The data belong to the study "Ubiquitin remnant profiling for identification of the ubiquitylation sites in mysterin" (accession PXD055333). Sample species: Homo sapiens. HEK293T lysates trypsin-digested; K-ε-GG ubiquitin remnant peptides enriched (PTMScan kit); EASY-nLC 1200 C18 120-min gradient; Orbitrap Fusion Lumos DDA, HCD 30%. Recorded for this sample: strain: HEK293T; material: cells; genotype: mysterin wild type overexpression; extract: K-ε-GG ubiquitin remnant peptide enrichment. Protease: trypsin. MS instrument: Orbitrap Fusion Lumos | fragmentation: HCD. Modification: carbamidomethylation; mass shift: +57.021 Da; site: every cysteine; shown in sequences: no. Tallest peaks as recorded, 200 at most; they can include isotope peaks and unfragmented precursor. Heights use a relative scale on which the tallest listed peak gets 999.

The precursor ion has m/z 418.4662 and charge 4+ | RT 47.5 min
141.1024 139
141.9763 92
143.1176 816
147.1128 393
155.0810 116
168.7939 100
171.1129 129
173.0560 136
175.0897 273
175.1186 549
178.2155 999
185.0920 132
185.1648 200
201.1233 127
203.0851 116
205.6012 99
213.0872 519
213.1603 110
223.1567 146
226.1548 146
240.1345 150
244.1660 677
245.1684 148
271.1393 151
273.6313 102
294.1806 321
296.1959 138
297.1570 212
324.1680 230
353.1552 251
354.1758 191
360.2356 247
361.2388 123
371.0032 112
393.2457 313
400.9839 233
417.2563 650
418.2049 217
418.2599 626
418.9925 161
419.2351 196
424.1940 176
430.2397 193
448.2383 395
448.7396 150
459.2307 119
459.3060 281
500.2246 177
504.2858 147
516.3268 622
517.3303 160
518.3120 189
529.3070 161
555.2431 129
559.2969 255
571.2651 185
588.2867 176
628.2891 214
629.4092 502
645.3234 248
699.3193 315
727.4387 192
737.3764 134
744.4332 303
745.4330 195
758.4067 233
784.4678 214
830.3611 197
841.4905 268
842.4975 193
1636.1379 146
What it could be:
#1 MASGHAFQPDLVK(gg)R, high, 99%
Chemical formula: C72H115N23O21S
Calculated monoisotopic mass: 1669.8359 Da
Mass error: -0.1 ppm
Bonds covered: 6 of 13
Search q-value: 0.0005
Protein match: Acetoacetyl-CoA synthetase (AACS, Q86V21)
Location: 589-602
Protein's organism: Homo sapiens
Observed mass: 1669.836 Da
Order not shown by the fragments: M1-A2, S3-Q8, V12-K13
What each peak is: a2 = 175.0897, y1 = 175.1186, b2 = 203.0851, y3 = 516.3268, y3 isotope = 517.3303, y4 = 629.4092, y5 = 744.4332, y5 isotope = 745.4330, b8 = 830.3611, y6 = 841.4905, y6 isotope = 842.4975